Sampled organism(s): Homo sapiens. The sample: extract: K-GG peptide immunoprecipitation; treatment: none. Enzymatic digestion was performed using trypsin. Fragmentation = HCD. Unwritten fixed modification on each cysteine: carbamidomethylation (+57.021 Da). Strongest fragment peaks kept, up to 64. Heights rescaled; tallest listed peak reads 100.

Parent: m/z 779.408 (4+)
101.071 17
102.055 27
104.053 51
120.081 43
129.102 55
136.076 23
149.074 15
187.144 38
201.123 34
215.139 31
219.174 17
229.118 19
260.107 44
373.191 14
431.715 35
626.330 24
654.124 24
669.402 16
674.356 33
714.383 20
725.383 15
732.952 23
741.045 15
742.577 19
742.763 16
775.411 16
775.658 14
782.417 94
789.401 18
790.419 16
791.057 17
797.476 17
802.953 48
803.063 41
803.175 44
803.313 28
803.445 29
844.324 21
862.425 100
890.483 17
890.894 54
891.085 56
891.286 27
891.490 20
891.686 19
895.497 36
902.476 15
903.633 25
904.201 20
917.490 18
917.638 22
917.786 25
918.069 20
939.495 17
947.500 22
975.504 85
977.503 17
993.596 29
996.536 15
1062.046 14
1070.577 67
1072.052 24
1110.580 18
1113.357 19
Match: RYPLSGMGLPTFKEWIQNTLGVNVEHK
Reliability: 90%
PTMs: none | Calculated monoisotopic mass: 3113.6121 Da | Matched intensity: 41% | Protein's organism: Homo sapiens | Precursor neutral mass: 3113.603 Da
Peaks accounted for:
immonium Q 101.07
immonium E 102.06
immonium M 104.05
immonium F 120.08
y1-H2O 129.10
immonium Y 136.08
b8^2 431.72
y5 626.33
b6 674.36
y6 725.38
y7 782.42
b14^2 789.40
b8 862.43
y8 895.50
b9 975.50
y9 996.54
y18-NH3^2 1062.05
y18^2 1070.58
y10 1110.58